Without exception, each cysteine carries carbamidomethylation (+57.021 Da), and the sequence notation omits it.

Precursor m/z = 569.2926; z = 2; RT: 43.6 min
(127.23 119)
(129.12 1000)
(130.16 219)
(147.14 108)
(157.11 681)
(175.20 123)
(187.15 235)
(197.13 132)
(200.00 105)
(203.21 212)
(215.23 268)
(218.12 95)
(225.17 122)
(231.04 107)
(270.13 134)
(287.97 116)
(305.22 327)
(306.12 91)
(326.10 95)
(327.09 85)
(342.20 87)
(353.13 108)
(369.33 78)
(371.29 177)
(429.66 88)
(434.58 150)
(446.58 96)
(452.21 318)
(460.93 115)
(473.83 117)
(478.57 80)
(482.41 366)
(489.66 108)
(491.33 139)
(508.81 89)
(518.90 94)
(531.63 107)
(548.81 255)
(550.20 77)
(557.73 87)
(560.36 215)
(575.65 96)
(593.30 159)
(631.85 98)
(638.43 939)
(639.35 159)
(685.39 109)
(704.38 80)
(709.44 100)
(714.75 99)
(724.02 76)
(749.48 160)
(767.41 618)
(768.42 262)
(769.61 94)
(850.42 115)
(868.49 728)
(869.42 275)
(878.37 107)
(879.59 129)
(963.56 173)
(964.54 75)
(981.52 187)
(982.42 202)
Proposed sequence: GVLTEGEFSAK (prob. 0.99)
Mass error: -0.6 ppm
Intensity explained: 57%
Cleavages seen: 8 of 10
Measured neutral mass: 1136.571 Da
Order taken from the database: G1-V2, G6-E7
What each peak is:
a2: 129.12
y6: 638.43
y8: 868.49
b2: 157.11
y7: 767.41
y9-18^2+ or b5-18: 482.41
y3: 305.22
y4: 452.21
y8 M+1: 869.42
y7 M+1: 768.42
precursor-18^2+: 560.36
y9: 981.52
b4: 371.29
y9-18 or a10: 963.56
y6 M+1: 639.35
y9^2+: 491.33
b3: 270.13
y8-18: 850.42
y1: 147.14
y2: 218.12

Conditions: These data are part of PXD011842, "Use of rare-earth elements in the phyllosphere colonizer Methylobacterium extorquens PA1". The material is from Methylorubrum extorquens PA1. The sample: strain: PA1; material: bacterial cells. Digestion of the proteins employed trypsin. Instrument used: Orbitrap Fusion. Fragmentation used: HCD. Expect fragment mass errors of up to 0.5 m/z.